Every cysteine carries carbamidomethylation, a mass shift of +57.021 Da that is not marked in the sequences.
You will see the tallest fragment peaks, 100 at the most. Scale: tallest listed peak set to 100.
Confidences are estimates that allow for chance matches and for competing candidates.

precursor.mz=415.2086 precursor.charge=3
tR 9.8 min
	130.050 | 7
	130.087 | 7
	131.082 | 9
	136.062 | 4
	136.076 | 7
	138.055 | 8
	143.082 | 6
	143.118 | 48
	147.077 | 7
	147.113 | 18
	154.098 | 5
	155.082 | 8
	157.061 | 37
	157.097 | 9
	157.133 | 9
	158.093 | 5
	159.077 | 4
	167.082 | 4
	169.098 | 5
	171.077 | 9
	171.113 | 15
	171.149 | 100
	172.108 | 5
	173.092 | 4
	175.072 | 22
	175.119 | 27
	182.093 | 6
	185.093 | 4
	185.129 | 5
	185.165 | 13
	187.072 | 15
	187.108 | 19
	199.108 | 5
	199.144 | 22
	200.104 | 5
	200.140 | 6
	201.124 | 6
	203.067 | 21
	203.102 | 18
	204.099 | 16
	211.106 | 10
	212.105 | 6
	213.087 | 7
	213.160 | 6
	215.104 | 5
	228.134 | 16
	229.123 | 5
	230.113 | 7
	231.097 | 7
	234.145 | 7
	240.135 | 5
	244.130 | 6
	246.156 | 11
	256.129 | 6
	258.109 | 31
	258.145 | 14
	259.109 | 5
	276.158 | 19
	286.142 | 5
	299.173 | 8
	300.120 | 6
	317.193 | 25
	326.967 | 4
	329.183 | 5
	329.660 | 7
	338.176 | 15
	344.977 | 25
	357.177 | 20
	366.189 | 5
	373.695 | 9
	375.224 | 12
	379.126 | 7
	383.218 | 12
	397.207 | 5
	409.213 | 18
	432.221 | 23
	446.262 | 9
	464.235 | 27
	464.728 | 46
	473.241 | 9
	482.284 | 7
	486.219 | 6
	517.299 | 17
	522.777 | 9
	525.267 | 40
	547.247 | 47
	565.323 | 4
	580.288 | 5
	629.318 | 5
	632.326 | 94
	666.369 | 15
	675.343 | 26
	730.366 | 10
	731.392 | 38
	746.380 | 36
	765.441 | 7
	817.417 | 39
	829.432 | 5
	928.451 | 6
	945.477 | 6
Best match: PSTEVTM(+15.99)VHAR
Match confidence: very likely, 90%
Also possible: nothing close
Mods: oxidation on M7
Formula: C51H86N16O18S
Monoisotopic mass: 1242.6027 Da
Share of listed intensity explained: 12%
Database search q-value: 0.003
Measured neutral mass: 1242.604 Da
Ions assigned:
| m/z | ion |
|---|---|
| 157.097 | a2 |
| 158.093 | y1-NH3 |
| 167.082 | b2-H2O |
| 175.119 | y1 |
| 185.093 | b2 |
| 246.156 | y2 |
| 258.145 | a3 |
| 286.142 | b3 |
| 357.177 | y6-NH3²⁺ |
| 366.189 | y3-NH3 |
| 383.218 | y3 |
| 482.284 | y4 |
| 565.323 | y5-CH4SO |
| 629.318 | y5 |
| 666.369 | y6-CH4SO |
| 730.366 | y6 |
| 765.441 | y7-CH4SO |
| 829.432 | y7 |

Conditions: Digestion protease: trypsin. Acquisition details: instrument Orbitrap Exploris 240, fragmentation HCD.